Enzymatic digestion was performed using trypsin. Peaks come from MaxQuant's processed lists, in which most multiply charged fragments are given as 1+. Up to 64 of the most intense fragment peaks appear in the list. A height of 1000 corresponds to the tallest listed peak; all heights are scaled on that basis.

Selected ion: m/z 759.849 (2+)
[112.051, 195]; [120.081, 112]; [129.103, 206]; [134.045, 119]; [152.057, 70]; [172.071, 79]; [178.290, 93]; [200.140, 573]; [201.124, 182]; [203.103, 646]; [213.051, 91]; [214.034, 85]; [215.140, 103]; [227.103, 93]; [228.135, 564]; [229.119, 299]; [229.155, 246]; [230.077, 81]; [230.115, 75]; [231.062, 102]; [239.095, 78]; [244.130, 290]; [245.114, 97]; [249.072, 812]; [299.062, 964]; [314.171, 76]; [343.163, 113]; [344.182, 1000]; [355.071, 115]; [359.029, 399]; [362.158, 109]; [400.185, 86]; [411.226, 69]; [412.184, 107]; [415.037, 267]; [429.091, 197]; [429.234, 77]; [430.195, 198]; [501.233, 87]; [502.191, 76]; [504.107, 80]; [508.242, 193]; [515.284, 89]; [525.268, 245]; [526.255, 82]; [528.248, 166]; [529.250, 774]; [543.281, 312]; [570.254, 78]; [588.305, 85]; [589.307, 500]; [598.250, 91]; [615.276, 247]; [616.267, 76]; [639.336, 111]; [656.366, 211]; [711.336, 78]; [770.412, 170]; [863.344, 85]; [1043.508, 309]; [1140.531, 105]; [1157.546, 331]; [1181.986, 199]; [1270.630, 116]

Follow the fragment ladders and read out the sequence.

For precursor m/z 759.849 and charge 2+: neutral mass 1517.683 Da.

Reading the y ions from the C-terminus, with water plus a proton (19.018) as the start:
y1 134.045: +115.027 = D
y2 249.072: +115.027 = D
y3 362.158: +113.086 = L/I
y(n) 863.344: +501.186 = a gap of unknown composition
Gap from the last y ion to MH+: 655.35 = a gap of unknown composition

b series, N-terminal residue first, counted from a proton (1.007):
b2 228.135: +227.128 = a gap that fits A + R, or L/I + N, or Q + V (order open)
b3 343.163: +115.028 = D
b4 430.195: +87.032 = S
b5 543.281: +113.086 = L/I
b6 656.366: +113.085 = L/I
b7 770.412: +114.046 = N
b(n) 1043.508: +273.096 = a gap that fits C(+57.02) + L/I, or S + W (order open)
b(n) 1157.546: +114.038 = N
b(n) 1270.630: +113.084 = L/I
From the end of the b ladder to the whole peptide (MH+, less water): 230.05 = a mass that would fit D + D

Putting the steps together: [gap 227.128]DSLLN[gap 273.096]NLDD. This is not a full sequence. Read L as L or I.

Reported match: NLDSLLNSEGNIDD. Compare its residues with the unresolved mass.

NL weighs 227.127, for the gap of 227.128.
SEG weighs 273.096, for the gap of 273.096.
Total: 1517.685 Da calculated, 1517.683 Da from the precursor.

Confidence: confident
Annotated peaks: 134.045 y1; 249.072 y2; 362.158 y3; 863.344 y8; 228.135 b2; 343.163 b3; 430.195 b4; 543.281 b5; 656.366 b6; 770.412 b7; 1043.508 b10; 1157.546 b11; 1270.630 b12; 231.062 y2-H2O; 412.184 b4-H2O; 525.268 b5-H2O; 526.255 b5-NH3; 639.336 b6-NH3; 1140.531 b11-NH3; 200.140 a2; 515.284 a5; 400.185 GNID internal; 429.234 LDSL internal